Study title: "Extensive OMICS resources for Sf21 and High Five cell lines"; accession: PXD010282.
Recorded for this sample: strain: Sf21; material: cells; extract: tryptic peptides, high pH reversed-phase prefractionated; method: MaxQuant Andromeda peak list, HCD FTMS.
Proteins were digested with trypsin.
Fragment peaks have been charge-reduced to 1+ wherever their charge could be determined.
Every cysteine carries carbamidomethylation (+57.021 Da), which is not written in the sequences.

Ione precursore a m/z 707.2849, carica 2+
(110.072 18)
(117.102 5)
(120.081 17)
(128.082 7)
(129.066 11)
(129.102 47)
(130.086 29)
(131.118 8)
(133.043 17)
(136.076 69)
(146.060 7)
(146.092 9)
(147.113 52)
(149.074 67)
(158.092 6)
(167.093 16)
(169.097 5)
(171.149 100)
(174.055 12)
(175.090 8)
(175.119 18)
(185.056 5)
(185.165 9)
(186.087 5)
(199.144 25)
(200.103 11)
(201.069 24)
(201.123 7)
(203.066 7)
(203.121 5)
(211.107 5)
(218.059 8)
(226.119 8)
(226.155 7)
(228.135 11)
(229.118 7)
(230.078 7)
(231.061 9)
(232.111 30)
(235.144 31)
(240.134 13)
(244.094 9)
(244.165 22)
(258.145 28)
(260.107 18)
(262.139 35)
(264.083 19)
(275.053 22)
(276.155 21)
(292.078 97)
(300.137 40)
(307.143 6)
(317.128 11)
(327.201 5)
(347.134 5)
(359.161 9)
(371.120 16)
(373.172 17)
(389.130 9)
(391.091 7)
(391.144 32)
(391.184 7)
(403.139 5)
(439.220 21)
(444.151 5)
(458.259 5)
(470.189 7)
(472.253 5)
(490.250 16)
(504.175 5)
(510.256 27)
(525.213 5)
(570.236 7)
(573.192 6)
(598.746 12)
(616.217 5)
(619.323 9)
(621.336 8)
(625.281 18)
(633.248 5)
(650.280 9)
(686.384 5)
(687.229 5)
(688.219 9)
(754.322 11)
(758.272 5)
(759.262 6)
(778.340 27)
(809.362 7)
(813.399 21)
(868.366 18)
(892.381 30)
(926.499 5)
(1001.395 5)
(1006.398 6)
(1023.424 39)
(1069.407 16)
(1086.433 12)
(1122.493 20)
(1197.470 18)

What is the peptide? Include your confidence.
MCVMNAGCVEDK, 99%

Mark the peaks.
292.078 -> b_2; 147.113 -> y_1; 129.102 -> y_1-H2O; 1023.424 -> y_9; 262.139 -> y_2; 391.144 -> b_3; 892.381 -> y_8; 130.086 -> y_1-NH3; 778.340 -> y_7; 1122.493 -> y_10; 264.083 -> a_2; 133.043 -> immonium C(cam); 373.172 -> y_3-H2O; 490.250 -> y_4; 317.128 -> internal MNA; 650.280 -> y_5; 391.184 -> y_3; 1006.398 -> y_9-NH3; 633.248 -> y_5-NH3; 504.175 -> b_4-H2O; 403.139 -> internal NAGC

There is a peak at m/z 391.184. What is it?
m/z 391.184: y_3, the last 3 residues (EDK), charge 1+.

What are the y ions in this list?
y1, y2, y3, y4, y5, y7, y8, y9 and y10.